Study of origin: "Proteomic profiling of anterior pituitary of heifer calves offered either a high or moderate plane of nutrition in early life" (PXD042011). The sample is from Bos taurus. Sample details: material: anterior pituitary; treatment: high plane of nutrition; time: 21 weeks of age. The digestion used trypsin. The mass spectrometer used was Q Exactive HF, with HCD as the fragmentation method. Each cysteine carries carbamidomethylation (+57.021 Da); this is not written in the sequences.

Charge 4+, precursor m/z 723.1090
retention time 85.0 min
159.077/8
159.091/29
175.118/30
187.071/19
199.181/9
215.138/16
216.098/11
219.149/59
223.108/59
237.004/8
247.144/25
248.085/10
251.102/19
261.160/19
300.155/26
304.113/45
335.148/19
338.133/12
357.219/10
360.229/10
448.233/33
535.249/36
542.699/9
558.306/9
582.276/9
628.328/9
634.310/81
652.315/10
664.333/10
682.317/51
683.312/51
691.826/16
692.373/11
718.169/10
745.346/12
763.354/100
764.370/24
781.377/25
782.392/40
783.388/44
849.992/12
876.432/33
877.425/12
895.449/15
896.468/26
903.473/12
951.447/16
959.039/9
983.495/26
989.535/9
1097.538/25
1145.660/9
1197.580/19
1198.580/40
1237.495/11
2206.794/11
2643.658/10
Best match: DALIHAAAYADLSHHQDALIEWICR
Probability: 90%
Formula: C128H193N37O38S; Intensity explained: 30%; Bond coverage: 9 of 24; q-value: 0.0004; Organism: Bos taurus
Interpreted peaks:
175.118 → y1
335.148 → y2
448.233 → y3
634.310 → y4
763.354 → y5
876.432 → y6
187.071 → b2
300.155 → b3
692.373 → b7
745.346 → y5-H2O
159.077 → a2
159.091 → imm W